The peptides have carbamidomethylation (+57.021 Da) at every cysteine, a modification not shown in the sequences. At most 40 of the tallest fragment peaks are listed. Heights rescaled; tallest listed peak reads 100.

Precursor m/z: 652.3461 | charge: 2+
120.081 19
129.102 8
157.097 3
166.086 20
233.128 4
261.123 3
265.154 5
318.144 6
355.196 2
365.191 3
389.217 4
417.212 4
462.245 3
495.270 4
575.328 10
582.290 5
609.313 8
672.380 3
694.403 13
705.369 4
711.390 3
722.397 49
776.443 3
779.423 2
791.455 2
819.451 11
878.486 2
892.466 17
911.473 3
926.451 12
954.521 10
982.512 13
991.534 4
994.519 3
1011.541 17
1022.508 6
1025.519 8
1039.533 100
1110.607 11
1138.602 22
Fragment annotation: y1 +F 166.086; y2 +V 265.154; y5 +PYG 582.290; b4 495.270; b5 +N 609.313; b6 +L 722.397; b7 +P 819.451; b8 +Y 982.512; b9 +G 1039.533; b10 +V 1138.602; b6-NH3 705.369; b9-NH3 1022.508; a6 694.403; a7 791.455; a8 954.521; a9 1011.541; a10 1110.607; int GV-CO 129.102; int GV 157.097; int PY-CO 233.128; int PY 261.123; int PYG 318.144; int IHN 365.191; int PYGV 417.212; int PIHN 462.245; int PIHNL 575.328; int PIHNLP 672.380; imm. F 120.081
Possible identities:
#1 FPIHNLPYGVF (confidence 99%)
Chemical formula: C66H90N14O14
Bonds covered: 7 of 10
From protein: Fumarylacetoacetase (FAH, P16930)
Location: 12-22
Observed mass: 1302.678 Da
Order taken from the database: F1-H4

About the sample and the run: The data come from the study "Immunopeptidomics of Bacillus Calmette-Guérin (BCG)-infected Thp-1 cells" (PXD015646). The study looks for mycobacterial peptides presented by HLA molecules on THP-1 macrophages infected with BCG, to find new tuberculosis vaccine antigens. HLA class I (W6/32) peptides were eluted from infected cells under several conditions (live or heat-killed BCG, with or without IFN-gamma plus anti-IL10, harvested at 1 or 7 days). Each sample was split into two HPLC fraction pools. Sample details: organism: Homo sapiens infected with Mycobacterium bovis BCG; strain: THP-1; material: macrophage-like cells (PMA-differentiated); treatment: infection with BCG-GFP; extract: HLA class I-bound peptides (W6/32 immunoprecipitation); fraction: pooled even HPLC fractions. These peptides were analyzed without prior protease digestion. MS used: Orbitrap Fusion Lumos.